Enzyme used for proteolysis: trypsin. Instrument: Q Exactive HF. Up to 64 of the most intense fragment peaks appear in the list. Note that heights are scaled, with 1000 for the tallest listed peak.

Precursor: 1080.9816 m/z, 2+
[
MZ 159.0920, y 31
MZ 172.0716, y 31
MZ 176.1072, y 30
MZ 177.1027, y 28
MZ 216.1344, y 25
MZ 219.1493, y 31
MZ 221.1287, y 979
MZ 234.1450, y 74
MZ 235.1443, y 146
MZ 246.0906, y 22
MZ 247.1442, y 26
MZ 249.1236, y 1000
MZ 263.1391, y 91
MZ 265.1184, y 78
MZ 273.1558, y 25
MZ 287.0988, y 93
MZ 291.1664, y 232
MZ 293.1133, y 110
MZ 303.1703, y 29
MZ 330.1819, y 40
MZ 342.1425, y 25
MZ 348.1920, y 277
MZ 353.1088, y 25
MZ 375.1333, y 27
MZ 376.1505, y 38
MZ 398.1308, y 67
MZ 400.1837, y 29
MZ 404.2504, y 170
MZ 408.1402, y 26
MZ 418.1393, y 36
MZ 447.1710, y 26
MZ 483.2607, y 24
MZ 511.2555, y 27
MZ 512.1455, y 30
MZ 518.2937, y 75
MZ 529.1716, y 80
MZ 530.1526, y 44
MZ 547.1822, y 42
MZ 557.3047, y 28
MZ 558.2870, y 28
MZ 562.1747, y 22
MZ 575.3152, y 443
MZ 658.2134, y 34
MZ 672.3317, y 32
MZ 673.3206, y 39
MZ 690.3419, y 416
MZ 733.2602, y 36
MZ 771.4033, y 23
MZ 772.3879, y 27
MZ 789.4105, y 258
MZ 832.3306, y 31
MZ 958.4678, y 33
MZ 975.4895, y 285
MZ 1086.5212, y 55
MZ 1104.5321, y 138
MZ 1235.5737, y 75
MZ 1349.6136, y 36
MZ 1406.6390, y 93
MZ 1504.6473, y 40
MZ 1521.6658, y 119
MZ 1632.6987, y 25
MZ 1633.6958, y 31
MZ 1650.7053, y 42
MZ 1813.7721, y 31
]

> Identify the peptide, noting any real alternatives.
TFVYEN(+0.98)GNMEWVDGNLGSK, probability 99%

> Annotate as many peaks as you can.
159.09 imm. W, 172.07 int(GN), 216.13 y2-H2O, 219.15 int(FV-CO), 221.13 a2, 234.15 y2, 235.14 int(VY-CO), 246.09 int(NM), 247.14 int(FV), 249.12 b2, 263.14 int(VY), 265.12 int(YE-CO), 273.16 y3-H2O, 287.10 int(N(+0.98)GN), 291.17 y3, 293.11 int(YE), 330.18 b3-H2O, 348.19 b3, 375.13 int(NME), 400.18 int(DGNL), 404.25 y4, 408.14 int(YEN(+0.98)), 418.14 int(N(+0.98)GNM), 447.17 int(MEW), 483.26 a4, 511.26 b4, 518.29 y5, 557.30 y6-H2O, 558.29 y6-NH3, 575.32 y6, 672.33 y7-H2O, 673.32 y7-NH3, 690.34 y7, 771.40 y8-H2O, 772.39 y8-NH3, 789.41 y8, 958.47 y9-NH3, 975.49 y9, 1086.52 y10-H2O, 1104.53 y10, 1235.57 y11, 1349.61 y12, 1406.64 y13, 1504.65 y14-NH3, 1521.67 y14, 1632.70 y15-H2O, 1633.70 y15-H2O isotope, 1650.71 y15, 1813.77 y16

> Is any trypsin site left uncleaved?
Missed sites: 0.

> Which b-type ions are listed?
b2, b3 and b4.